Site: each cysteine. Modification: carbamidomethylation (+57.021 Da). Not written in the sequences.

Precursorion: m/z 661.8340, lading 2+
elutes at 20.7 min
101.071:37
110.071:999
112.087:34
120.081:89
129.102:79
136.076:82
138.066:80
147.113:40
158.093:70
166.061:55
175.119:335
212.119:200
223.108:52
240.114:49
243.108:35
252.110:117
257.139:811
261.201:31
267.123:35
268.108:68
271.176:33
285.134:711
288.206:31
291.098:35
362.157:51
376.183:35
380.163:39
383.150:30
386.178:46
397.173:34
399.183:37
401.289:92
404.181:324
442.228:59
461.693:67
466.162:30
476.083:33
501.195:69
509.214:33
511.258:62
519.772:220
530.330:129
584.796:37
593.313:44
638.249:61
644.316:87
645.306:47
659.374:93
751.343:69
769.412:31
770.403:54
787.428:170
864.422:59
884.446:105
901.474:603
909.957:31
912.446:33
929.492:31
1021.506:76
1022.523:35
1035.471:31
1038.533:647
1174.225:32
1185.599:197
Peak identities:
* 101.07 = imm(Q)
* 110.07 = imm(H)
* 112.09 = imm(R-NH3)
* 120.08 = imm(F)
* 158.09 = y1-NH3
* 175.12 = y1
* 243.11 = int NQ
* 252.11 = int HN
* 257.14 = a2
* 267.12 = b2-H2O
* 271.18 = y2-NH3
* 285.13 = b2
* 288.21 = y2
* 397.17 = b6^2
* 401.29 = y3
* 404.18 = b3-H2O
* 461.69 = b7^2
* 501.20 = int NQEE
* 509.21 = int HNQE
* 511.26 = y8-NH3^2
* 519.77 = y8^2
* 530.33 = y4
* 584.80 = y9-NH3^2
* 659.37 = y5
* 769.41 = y6-H2O
* 770.40 = y6-NH3
* 787.43 = y6
* 884.45 = y7-NH3
* 901.47 = y7
* 1021.51 = y8-NH3
* 1035.47 = b8
* 1038.53 = y8
* 1185.60 = y9
Sequence: HFHNQEELLR
Posterior probability: 99%
Modifications: none
Elemental formula: C58H87N19O17
Monoisotopic mass: 1321.6527 Da
Precursor error: +0.5 ppm
Intensity explained: 79%
Bond coverage: 9 of 9

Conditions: Sample details: run type: standard. Fragmentation was done with HCD. Material: synthetic peptides.